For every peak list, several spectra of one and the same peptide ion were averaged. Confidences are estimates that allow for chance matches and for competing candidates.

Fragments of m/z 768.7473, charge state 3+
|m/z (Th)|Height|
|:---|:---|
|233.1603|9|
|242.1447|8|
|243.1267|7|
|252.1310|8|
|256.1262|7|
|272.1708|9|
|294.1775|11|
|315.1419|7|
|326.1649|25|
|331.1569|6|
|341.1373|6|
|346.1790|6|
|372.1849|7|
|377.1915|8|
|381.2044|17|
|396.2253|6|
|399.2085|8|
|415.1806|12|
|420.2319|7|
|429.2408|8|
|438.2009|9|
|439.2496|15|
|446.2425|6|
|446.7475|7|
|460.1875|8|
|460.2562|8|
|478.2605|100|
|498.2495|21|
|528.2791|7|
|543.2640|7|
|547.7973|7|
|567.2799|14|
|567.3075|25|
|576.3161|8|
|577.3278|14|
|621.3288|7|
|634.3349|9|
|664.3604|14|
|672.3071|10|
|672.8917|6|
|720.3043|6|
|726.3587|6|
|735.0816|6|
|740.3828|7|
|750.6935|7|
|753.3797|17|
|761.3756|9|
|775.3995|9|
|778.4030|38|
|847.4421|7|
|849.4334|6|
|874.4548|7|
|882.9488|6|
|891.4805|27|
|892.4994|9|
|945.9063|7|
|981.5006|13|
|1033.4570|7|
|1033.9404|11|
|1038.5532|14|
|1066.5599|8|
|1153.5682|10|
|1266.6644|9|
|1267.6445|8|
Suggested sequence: ATPVEIQWIDLFLNSVPSFK - 0.99
Chemical formula: C110H166N24O30
Stretches of unproven order: A1-T2, P3-E5, Q7-I9, F19-K20
Peaks accounted for:
ion	m/z
y2	294.1775
y3	381.2044
y4	478.2605
y5	577.3278
y6	664.3604
y7	778.4030
y8	891.4805
y8++	446.2425
y10++	576.3161
y14++	847.4421
y18++	1066.5599
b5	498.2495
b9	1038.5532
b10	1153.5682
b11	1266.6644
y4-H2O	460.2562
y7-NH3	761.3756
y8-NH3	874.4548
y10-H2O++	567.3075
b3-H2O	252.1310
a3	242.1447
internal EI	243.1267
internal QW	315.1419
internal PVE	326.1649
internal PVEI	439.2496
internal WIDL	528.2791
internal PVEIQW	753.3797

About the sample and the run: The sample analysed here came from Zea mays. MS2 fragmentation method: CID.